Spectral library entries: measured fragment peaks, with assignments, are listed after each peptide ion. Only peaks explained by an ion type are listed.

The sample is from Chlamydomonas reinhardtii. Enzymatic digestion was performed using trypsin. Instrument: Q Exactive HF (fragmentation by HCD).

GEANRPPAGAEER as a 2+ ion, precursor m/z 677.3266
102.055 19 E immonium
112.087 28 R-NH3 immonium
158.092 29 y1-NH3
159.076 31 a2
175.119 100 y1
187.072 40 b2
258.109 24 b3
304.162 51 y2
413.708 26 y8(2+)
528.251 27 b5
729.349 19 y7
826.405 61 y8
Match probability: 0.99

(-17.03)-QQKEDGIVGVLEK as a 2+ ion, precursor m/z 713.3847
129.102 100 y1-H2O
130.086 22 y1-NH3
147.113 22 y1
240.098 8 b2
256.166 7 internal VGV
258.145 28 y2-H2O
276.155 11 y2
286.141 6 internal DGI
351.168 5 b3-NH3
385.211 5 internal DGIV
389.241 9 y3
497.234 7 b4
545.331 8 y5
644.399 6 y6
651.270 5 b6-H2O
Match probability: 0.99